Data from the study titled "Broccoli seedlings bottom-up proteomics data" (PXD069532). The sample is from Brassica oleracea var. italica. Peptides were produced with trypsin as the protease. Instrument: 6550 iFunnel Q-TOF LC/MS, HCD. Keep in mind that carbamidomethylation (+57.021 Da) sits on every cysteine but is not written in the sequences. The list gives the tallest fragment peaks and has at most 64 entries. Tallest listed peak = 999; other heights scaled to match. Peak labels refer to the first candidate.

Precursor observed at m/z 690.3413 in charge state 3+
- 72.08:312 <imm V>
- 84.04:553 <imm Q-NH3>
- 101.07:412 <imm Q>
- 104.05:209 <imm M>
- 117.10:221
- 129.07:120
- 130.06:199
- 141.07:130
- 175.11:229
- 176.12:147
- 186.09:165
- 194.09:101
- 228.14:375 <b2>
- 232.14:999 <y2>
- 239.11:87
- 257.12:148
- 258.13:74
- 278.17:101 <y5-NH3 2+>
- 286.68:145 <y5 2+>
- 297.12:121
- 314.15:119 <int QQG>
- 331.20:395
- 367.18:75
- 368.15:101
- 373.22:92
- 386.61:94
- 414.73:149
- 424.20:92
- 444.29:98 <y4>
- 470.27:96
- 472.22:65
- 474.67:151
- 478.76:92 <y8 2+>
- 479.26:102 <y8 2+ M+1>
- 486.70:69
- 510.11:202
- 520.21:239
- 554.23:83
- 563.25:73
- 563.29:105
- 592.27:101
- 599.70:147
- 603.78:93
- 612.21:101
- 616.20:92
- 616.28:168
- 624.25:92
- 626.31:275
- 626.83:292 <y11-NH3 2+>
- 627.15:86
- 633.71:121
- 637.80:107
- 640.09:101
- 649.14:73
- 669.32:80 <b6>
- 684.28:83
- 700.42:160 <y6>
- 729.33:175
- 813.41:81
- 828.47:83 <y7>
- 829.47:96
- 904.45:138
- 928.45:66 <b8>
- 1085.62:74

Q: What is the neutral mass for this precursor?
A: First m/z − 1.00728, then × 3: 2068.002 Da.

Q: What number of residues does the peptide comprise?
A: Peptide length = 18 residues.

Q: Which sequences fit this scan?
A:
1. VQQQGQMQGQQQQQIVGR, 99%

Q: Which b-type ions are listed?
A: b2, b6 and b8.

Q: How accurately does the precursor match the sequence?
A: Error -10.2 ppm vs. calculated m/z 690.3483.